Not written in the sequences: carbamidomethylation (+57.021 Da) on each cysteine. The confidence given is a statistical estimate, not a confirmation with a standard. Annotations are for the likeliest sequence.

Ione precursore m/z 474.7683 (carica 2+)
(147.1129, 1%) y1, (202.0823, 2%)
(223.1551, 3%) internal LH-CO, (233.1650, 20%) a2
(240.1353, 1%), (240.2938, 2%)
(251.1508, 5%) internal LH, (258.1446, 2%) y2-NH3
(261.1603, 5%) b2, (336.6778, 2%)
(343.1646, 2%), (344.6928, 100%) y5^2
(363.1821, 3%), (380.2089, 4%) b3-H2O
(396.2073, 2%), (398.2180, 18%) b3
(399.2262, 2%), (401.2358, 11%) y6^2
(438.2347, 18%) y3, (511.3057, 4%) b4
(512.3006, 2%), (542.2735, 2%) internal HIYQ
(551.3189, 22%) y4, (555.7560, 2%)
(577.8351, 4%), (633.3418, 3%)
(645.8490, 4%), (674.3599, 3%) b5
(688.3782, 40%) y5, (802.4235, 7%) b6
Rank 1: FLHIYQK, probability 0.99
Modified residues: none
Matched intensity: 90%
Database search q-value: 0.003
Protein: Eukaryotic translation initiation factor 3 subunit M (PF3D7_0418200, Q8I1Q5)
Location: 43-49
Organism: Plasmodium falciparum

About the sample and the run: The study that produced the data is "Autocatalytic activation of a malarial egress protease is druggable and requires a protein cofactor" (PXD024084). The material is from Plasmodium falciparum 3D7. Sample conditions: material: schizonts (in human erythrocytes); extract: anti-HA immunoprecipitate, SDS-PAGE gel band; fraction: gel band G. Enzyme used for proteolysis: trypsin. MS2 spectra: CID, acquired on Orbitrap Fusion Lumos.